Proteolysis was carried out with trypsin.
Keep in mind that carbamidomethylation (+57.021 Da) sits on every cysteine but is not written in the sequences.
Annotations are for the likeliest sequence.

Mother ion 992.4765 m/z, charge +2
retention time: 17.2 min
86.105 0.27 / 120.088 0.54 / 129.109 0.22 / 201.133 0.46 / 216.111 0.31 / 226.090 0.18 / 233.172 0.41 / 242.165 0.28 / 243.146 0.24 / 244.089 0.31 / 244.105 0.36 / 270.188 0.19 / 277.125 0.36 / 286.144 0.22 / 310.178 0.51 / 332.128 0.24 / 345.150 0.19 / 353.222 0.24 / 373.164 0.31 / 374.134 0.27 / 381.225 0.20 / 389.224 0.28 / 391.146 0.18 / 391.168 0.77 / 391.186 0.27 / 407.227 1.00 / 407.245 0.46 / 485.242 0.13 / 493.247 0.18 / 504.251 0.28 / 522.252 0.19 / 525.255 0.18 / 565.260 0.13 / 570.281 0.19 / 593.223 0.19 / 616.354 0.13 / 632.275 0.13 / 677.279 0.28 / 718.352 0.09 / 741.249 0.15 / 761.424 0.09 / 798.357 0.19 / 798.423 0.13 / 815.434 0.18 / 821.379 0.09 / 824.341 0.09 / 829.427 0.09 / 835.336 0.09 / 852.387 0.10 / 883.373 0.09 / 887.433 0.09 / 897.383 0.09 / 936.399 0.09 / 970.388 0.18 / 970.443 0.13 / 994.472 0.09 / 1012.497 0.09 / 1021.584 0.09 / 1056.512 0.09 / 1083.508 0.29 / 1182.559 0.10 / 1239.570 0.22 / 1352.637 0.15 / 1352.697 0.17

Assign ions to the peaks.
{"y2": 310.178, "y3": 407.227, "y4": 522.252, "y6": 798.357, "y9": 1083.508, "y10": 1182.559, "y11": 1239.570, "y12": 1352.697, "b2": 244.089, "b3": 391.168, "b4": 504.251, "b3-NH3": 374.134}

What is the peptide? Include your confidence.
{"NEFLQLGVLGDFEDPYK": 0.99}

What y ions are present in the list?
y2, y3, y4, y6, y9, y10, y11 and y12.

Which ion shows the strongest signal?
m/z 407.227 corresponds to y3, i.e. the last 3 residues (PYK), charge 1+.